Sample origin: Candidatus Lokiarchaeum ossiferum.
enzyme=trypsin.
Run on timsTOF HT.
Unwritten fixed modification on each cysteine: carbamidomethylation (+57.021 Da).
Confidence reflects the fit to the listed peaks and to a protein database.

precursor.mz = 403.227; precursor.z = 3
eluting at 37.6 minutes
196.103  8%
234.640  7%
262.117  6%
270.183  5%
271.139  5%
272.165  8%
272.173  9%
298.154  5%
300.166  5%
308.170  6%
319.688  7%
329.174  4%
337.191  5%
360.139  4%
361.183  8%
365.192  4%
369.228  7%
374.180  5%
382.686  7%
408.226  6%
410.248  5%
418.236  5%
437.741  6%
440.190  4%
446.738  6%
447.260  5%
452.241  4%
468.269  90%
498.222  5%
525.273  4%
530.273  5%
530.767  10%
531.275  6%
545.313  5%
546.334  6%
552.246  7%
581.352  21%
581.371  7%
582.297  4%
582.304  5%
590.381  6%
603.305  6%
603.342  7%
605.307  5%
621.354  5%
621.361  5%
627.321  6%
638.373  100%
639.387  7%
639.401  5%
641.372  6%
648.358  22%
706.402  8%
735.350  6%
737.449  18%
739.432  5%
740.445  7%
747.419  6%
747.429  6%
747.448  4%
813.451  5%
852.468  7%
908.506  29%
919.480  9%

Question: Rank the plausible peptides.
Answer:
1. LWGNVGIGHVR 99%

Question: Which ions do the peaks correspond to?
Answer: y4²⁺ 234.64; int. VGI 270.18; int. GNV 271.14; a2 272.17; b2 300.17; int. IGH 308.17; y6²⁺ 319.69; int. GIGH 365.19; y7²⁺ 369.23; y4 468.27; y5 581.35; y6-NH3 621.35; b6 627.32; y6 638.37; y7 737.45; y9 908.51

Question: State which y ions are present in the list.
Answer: y4, y5, y6, y7 and y9.

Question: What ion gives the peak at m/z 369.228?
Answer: m/z 369.228 is y7²⁺: the last 7 residues (VGIGHVR), charge 2+.